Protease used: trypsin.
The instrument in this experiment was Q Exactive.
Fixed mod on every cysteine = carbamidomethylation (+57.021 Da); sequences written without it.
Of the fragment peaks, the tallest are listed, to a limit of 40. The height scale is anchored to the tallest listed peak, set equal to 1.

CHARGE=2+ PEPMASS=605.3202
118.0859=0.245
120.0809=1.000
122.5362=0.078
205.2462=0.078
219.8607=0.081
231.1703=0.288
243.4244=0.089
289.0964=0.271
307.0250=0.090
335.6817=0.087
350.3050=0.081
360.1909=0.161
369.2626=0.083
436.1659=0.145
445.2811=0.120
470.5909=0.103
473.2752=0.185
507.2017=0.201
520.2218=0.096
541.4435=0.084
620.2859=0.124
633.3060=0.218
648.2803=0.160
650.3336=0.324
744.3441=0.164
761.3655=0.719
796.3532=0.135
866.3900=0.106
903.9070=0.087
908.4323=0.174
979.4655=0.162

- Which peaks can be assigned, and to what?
  118.0859: y1
120.0809: imm. F
231.1703: y2
289.0964: internal CQ
360.1909: internal PYV
436.1659: internal CQF
445.2811: a4
473.2752: b4
507.2017: internal CQFA
520.2218: internal PYVC
633.3060: b5
648.2803: internal PYVCQ
744.3441: b6-NH3
761.3655: b6
908.4323: b7
979.4655: b8

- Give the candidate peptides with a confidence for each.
  LPYVCQFAIV
Conf.: very high, 99%